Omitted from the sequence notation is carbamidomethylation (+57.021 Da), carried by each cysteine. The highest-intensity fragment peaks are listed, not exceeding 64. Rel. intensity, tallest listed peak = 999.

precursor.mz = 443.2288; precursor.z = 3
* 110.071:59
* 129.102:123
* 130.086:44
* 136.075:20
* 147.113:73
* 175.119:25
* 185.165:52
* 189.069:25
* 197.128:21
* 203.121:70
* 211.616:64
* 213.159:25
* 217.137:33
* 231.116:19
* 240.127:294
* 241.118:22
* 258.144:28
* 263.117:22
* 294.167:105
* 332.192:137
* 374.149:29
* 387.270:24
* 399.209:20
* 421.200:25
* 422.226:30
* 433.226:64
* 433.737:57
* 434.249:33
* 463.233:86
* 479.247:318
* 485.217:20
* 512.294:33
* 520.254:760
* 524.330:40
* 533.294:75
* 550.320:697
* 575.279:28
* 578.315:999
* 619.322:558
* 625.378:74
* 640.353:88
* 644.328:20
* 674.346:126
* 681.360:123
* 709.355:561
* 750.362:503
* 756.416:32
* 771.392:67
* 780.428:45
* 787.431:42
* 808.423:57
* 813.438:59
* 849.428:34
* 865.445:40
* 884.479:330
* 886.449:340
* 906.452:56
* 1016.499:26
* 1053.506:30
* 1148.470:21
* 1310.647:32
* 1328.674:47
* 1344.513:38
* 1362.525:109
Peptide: RHQGVMVGMGQK
Assignment confidence: 0.99
Runners-up: none
Modifications: none | Calculated mass: 1326.6649 Da | Error: -0.2 ppm | Explained intensity: 75% | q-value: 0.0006
What each peak is:
y1: 147.11
y3: 332.19
y4: 463.23
y5: 520.25
y6: 619.32
y7: 750.36
y8: 849.43
y9: 906.45
b2: 294.17
b3: 422.23
b3++: 211.62
b4: 479.25
b4++: 240.13
b5: 578.32
b6: 709.36
b7: 808.42
b8: 865.45
b8++: 433.23
b10: 1053.51
y1-H2O: 129.10
y1-NH3: 130.09
y2-NH3: 258.14
a5: 550.32
a6: 681.36
a7: 780.43
int GM: 189.07
int VM-CO: 203.12
int VM: 231.12
int GMGQ: 374.15
imm H: 110.07

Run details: Origin (species): Mus musculus. The sample: material: CD4+ effector T cells; extract: Strep-Tactin affinity purification of PD-1 complexes. Enzymatic digestion was performed using trypsin. The instrument was Orbitrap Fusion Lumos. The software merged each recognised isotope cluster into one peak at charge 1.